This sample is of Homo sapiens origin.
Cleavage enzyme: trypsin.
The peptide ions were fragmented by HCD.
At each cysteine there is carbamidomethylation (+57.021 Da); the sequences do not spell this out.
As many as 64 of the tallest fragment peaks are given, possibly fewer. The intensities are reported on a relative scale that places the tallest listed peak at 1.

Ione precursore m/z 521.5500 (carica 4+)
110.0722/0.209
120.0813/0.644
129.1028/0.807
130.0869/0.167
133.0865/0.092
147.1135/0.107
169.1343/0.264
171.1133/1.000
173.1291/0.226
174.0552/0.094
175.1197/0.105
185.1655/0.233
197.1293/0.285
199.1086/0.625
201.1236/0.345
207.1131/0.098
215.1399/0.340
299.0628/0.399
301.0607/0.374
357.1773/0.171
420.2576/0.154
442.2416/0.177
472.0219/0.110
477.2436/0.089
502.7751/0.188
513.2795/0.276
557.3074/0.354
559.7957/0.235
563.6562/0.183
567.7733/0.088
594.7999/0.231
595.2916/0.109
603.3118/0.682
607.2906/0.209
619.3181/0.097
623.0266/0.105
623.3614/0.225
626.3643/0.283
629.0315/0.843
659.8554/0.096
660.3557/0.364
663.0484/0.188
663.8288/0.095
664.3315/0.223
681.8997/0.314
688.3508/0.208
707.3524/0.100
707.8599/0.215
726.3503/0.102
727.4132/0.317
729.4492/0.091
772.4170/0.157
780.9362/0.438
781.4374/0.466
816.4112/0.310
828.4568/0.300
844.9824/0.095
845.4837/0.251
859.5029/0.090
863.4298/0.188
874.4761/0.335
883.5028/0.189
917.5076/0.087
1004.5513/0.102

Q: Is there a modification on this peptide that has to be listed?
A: No, nothing to report.

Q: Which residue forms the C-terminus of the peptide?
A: Lysine, written K.

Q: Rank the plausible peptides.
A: PTPVKPNYALKFTLAGHTK
Probability correct: 0.99
Could also be: none found

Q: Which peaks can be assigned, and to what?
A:
- y1, 147.1135
- y4, 442.2416
- y5, 513.2795
- y6, 626.3643
- y7, 727.4132
- y8, 874.4761
- y14^2, 780.9362
- y15^2, 844.9824
- y15^3, 563.6562
- y17^3, 629.0315
- y17^4, 472.0219
- b2, 199.1086
- y1-H2O, 129.1028
- y1-NH3, 130.0869
- y14-NH3^2, 772.4170
- a2, 171.1133
- Imm-H, 110.0722
- Imm-F, 120.0813
- y14^2+i, 781.4374